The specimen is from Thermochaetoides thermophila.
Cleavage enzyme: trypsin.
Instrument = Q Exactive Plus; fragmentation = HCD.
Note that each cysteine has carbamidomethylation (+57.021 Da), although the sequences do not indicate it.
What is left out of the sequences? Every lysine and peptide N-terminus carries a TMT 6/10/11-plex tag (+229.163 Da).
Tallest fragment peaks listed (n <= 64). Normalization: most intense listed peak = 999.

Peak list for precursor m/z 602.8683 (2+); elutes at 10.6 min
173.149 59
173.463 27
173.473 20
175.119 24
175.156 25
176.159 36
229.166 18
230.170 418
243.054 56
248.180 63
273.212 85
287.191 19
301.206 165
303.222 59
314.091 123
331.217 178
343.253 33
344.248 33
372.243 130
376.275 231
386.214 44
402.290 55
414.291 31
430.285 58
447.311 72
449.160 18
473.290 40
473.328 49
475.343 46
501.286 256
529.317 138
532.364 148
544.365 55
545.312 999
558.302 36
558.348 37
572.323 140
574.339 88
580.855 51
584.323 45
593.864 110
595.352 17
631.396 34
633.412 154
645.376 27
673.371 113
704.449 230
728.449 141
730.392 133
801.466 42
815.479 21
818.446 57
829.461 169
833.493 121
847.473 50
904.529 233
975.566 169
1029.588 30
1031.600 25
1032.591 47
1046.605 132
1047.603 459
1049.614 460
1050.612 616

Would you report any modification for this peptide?
None to report.

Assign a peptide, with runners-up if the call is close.
AAEATGVK [99%]

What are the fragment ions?
y1 (376.275) | y2 (475.343) | y3 (532.364) | y4 (633.412) | y5 (704.449) | y6 (833.493) | y7 (904.529) | b1 (301.206) | b2 (372.243) | b3 (501.286) | b4 (572.323) | b5 (673.371) | b6 (730.392) | b7 (829.461) | y6-H2O (815.479) | a1 (273.212) | a2 (344.248) | a3 (473.290) | a5 (645.376) | a7 (801.466) | p-H2O++ (593.864) | cleaved tag (230.170)

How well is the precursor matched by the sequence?
The error is -0.7 ppm, given a calculated m/z of 602.8687.

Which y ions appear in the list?
y1, y2, y3, y4, y5, y6 and y7.

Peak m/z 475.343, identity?
What appears at m/z 475.343 is y2, namely the last 2 residues (VK), charge 1+.